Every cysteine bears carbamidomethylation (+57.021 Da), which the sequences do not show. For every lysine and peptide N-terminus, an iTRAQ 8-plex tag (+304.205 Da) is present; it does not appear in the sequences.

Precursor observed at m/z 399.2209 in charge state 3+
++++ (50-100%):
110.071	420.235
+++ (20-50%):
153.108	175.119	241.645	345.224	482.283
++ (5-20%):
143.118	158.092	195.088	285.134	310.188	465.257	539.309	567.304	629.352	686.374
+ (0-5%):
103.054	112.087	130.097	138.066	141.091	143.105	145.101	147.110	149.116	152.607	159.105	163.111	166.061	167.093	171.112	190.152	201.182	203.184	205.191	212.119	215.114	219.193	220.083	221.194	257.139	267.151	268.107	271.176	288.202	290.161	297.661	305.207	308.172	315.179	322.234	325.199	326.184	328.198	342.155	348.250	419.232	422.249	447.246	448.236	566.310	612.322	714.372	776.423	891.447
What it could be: {"DFFHGLR": "99%"}
Mods: only the fixed ones
Theoretical neutral mass: 1194.6452 Da
Error: -3.7 ppm
Bonds covered: 6 of 6
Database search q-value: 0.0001
Observed mass: 1194.641 Da
Residues whose order the peaks leave open: none
Peaks accounted for:
H immonium: 110.071
R-NH3 immonium: 112.087
internal-GL-CO: 143.118
y(1)-NH3+: 158.092
internal-HG-CO: 167.093
internal-GL: 171.112
y(1)+: 175.119
internal-HG: 195.088
y(4)++: 241.645
internal-FH-CO: 257.139
y(2)-NH3+: 271.176
internal-FH: 285.134
y(2)+: 288.202
internal-HGL: 308.172
y(5)++: 315.179
y(3)-NH3+: 328.198
internal-FHG: 342.155
y(3)+: 345.224
b(1)+: 420.235
y(4)-NH3+: 465.257
y(4)+: 482.283
a(2)+: 539.309
b(2)+: 567.304
y(5)-NH3+: 612.322
y(5)+: 629.352
a(3)+: 686.374
b(3)+: 714.372
y(6)+: 776.423

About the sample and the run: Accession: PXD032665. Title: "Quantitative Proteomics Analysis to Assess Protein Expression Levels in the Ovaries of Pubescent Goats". organism=Capra hircus. Experimental condition: strain: Anhui white goat; material: ovary; itraq mix: prepubertal and pubertal ovaries. Enzyme used for proteolysis: trypsin. Mass spectrometer: Q Exactive HF.